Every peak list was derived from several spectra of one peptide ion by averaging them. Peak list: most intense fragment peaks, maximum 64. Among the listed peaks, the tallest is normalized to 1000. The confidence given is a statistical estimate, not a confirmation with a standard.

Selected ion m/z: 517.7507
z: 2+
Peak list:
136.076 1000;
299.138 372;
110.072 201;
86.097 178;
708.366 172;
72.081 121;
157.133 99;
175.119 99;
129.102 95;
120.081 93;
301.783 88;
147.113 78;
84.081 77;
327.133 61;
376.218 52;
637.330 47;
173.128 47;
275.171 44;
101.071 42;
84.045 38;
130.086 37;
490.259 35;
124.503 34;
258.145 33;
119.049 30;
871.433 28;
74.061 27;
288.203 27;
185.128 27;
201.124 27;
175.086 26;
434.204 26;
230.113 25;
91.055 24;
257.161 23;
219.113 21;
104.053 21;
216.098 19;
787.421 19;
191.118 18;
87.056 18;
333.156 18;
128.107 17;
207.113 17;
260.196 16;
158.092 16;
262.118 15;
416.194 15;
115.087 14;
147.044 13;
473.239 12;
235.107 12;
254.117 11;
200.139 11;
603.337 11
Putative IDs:
- YYAFNTQK - 99%
Elemental formula: C49H67N11O14; Source protein: Periplasmic murein peptide-binding protein MppA (mppA, P77348)
Fragment matches: 147.113 [y1]; 275.171 [y2]; 376.218 [y3]; 490.259 [y4]; 637.330 [y5]; 708.366 [y6]; 871.433 [y7]; 327.133 [b2]; 129.102 [y1-H2O]; 130.086 [y1-NH3]; 257.161 [y2-H2O]; 258.145 [y2-NH3]; 473.239 [y4-NH3]; 299.138 [a2]; 191.118 [internal AF-CO]; 207.113 [internal YA-CO]; 216.098 [internal NT]; 219.113 [internal AF]; 230.113 [internal TQ]; 235.107 [internal YA]; 262.118 [internal FN]; 333.156 [internal AFN]; 434.204 [internal AFNT]; 74.061 [Imm-T]; 84.045 [Imm-Q-NH3]; 84.081 [Imm-K-NH3]; 87.056 [Imm-N]; 101.071 [Imm-Q]; 120.081 [Imm-F]; 136.076 [Imm-Y]

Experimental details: Organism(s): Escherichia coli. The method of fragmentation was HCD.